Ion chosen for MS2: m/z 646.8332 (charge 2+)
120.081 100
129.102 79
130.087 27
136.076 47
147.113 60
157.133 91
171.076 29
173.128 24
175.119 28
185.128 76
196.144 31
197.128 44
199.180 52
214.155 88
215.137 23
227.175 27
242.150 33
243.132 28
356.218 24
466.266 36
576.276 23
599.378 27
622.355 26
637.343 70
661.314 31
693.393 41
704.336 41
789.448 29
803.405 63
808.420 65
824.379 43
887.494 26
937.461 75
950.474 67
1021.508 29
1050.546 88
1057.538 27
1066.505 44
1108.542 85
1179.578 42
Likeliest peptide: IASAFVQNEWK
P(correct): 99%
Runners-up: none close
Modified residues: none
Chemical formula: C60H89N15O17
Calculated mass: 1291.6561 Da
Error: -3.3 ppm
Explained intensity: 41%
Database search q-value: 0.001
Order not fixed by the main ion series: N8-W10
Annotation: {"y1": 147.11, "y4": 576.28, "y5": 704.34, "y6": 803.41, "y7": 950.47, "y8": 1021.51, "y9": 1108.54, "y10": 1179.58, "b2": 185.13, "y1-H2O": 129.10, "y1-NH3": 130.09, "a2": 157.13, "imm. F": 120.08}
Looks chimeric with: QILEDAGVGYVK, charge 2, m/z 646.35; its peaks: b2 242.15, y4 466.27, y6 622.36, y7 693.39, y8 808.42, y9 937.46, y10 1050.55

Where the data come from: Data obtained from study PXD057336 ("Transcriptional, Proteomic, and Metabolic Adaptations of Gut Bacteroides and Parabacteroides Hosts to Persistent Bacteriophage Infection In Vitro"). Digestion was done with trypsin. Instrument = Orbitrap Exploris 480; fragmentation = HCD.